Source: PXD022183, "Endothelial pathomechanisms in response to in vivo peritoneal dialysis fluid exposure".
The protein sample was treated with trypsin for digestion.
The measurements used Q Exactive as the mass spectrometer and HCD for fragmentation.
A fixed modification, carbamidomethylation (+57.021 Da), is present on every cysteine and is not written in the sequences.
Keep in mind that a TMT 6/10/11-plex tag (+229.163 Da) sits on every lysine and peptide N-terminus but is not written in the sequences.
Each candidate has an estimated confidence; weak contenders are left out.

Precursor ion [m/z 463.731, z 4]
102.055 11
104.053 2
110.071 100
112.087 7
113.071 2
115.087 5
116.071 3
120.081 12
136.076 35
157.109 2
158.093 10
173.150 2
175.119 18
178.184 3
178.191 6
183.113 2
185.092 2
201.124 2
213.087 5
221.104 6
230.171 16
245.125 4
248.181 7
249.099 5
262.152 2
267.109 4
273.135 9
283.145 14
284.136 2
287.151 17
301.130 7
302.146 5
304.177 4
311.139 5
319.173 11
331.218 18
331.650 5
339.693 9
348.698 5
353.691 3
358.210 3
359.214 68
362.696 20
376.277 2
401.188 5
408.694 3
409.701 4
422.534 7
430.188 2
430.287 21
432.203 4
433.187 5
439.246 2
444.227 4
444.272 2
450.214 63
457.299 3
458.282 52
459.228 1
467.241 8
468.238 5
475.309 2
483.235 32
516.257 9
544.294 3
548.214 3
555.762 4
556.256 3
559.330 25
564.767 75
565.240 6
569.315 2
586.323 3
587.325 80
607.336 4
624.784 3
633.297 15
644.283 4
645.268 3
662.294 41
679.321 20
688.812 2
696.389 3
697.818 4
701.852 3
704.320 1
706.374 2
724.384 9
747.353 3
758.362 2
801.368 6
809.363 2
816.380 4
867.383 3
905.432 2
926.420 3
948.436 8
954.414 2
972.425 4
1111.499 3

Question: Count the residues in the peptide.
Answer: Its length is 13 residues.

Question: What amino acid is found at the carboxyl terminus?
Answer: It is arginine (R).

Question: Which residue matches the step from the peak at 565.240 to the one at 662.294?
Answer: The gap is 97.054, which matches proline (P), residue mass 97.053.

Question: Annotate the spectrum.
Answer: 175.119 y_1 +R, 262.152 y_2 +S, 319.173 y_3 +G, 450.214 y_4 +M, 565.240 y_5 +D, 662.294 y_6 +P, 331.650 y_6(2+), 409.701 y_7(2+) +R, 483.235 y_8(2+) +F, 564.767 y_9(2+) +Y, 633.297 y_10(2+) +H, 422.534 y_10(3+), 697.818 y_11(2+) +E, 747.353 y_12(2+) +V, 359.214 b_1 +E, 458.282 b_2 +V, 587.325 b_3 +E, 724.384 b_4 +H, 362.696 b_4(2+), 444.227 b_5(2+) +Y, 701.852 b_9(2+), 468.238 b_9(3+), 157.109 y_1-H2O, 158.093 y_1-NH3, 245.125 y_2-NH3, 302.146 y_3-NH3, 432.203 y_4-H2O, 433.187 y_4-NH3, 548.214 y_5-NH3, 644.283 y_6-H2O, 645.268 y_6-NH3, 801.368 y_7-NH3, 401.188 y_7-NH3(2+), 948.436 y_8-NH3, 1111.499 y_9-NH3, 555.762 y_9-H2O(2+), 556.256 y_9-NH3(2+), 624.784 y_10-NH3(2+), 688.812 y_11-H2O(2+), 569.315 b_3-H2O, 706.374 b_4-H2O, 353.691 b_4-H2O(2+), 758.362 b_10-H2O(2+), 331.218 a_1, 430.287 a_2, 559.330 a_3, 696.389 a_4, 459.228 precursor-H2O(4+), 185.092 internal PD-CO, 213.087 internal PD, 249.099 internal EH-H2O, 267.109 internal EH, 273.135 internal HY-CO, 283.145 internal YF-CO, 301.130 internal HY, 304.177 internal FR, 311.139 internal YF, 467.241 internal YFR, 516.257 internal FRPD, 102.055 imm E, 104.053 imm M, 110.071 imm H, 112.087 imm R-NH3, 120.081 imm F, 136.076 imm Y, 230.171 tag ion

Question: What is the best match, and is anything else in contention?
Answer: EVEHYFRPDMGSR
Confidence in the match: confident
Other candidates: none

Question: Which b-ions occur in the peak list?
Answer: b1, b2, b3, b4, b5 and b9.

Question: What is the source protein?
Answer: Collagen alpha-6(VI) chain (COL6A6, A6NMZ7), residues 1085 to 1097.

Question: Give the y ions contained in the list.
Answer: y1, y2, y3, y4, y5, y6, y7, y8, y9, y10, y11 and y12.